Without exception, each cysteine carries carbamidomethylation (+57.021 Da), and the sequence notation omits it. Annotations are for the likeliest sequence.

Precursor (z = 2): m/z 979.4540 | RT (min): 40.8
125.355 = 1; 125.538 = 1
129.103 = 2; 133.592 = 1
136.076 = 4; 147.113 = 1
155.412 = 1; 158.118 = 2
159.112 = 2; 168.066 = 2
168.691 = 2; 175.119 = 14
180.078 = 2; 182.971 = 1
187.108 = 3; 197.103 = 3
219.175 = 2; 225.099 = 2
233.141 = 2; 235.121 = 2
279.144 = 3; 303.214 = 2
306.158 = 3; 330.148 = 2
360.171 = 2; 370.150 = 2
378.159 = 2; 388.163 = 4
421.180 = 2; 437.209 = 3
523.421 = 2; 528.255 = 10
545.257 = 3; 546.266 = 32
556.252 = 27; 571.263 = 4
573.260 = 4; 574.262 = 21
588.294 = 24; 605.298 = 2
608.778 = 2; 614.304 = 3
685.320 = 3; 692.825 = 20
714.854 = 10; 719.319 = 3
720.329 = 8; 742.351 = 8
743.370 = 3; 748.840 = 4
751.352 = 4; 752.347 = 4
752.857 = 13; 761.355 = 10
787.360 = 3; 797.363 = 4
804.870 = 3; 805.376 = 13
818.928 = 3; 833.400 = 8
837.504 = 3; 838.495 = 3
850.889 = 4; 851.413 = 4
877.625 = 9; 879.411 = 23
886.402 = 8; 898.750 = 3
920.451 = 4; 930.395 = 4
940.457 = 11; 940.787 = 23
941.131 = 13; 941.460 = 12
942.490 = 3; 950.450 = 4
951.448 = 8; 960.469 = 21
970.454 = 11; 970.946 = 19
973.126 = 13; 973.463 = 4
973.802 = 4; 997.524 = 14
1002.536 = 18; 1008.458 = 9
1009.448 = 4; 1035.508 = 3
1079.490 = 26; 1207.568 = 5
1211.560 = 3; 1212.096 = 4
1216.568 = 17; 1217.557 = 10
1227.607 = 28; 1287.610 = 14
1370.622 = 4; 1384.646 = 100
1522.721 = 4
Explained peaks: 175.119 is y1 +R; 588.294 is y6; 751.352 is y7 +Y; 1008.458 is y9 +EQ; 1216.568 is y11 +HA; 608.778 is y11^2+; 1287.610 is y12 +A; 1384.646 is y13 +P; 692.825 is y13^2+; 761.355 is y14^2+ +H; 804.870 is y15^2+ +S; 886.402 is y16^2+ +Y; 187.108 is b2 +SV; 437.209 is b4 +YS; 574.262 is b5 +H; 742.351 is b7 +PA; 879.411 is b8 +H; 950.450 is b9 +A; 1079.490 is b10 +E; 1207.568 is b11 +Q; 1370.622 is b12 +Y; 360.171 is y3-NH3; 571.263 is y6-NH3; 752.347 is y14-H2O^2+; 556.252 is b5-H2O; 159.112 is a2; 546.266 is a5; 851.413 is a8; 970.454 is precursor-H2O^2+; 970.946 is precursor-NH3^2+; 197.103 is internal SH-CO; 225.099 is internal SH; 235.121 is internal HP; 306.158 is internal HPA; 370.150 is internal YSH-H2O; 388.163 is internal YSH; 136.076 is imm(Y)
Proposed sequence: SVYSHPAHAEQYPGGMAR 0.99
Modifications: none; Elemental formula: C85H124N26O26S; Intensity explained: 56%; Bond coverage: 12 of 17; Protein match: Forkhead box protein C1 (FOXC1, Q12948); Taxon: Homo sapiens; Precursor neutral mass: 1956.893 Da; Residues whose order the peaks leave open: S1-V2, P13-A17

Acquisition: Material from Homo sapiens was analysed. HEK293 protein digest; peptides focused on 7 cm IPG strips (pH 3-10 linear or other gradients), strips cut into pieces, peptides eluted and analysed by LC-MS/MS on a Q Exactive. Sample conditions: run type: fraction series; strain: HEK293; material: cells; dose: 250 µg peptide; fraction: 06. These are HCD spectra.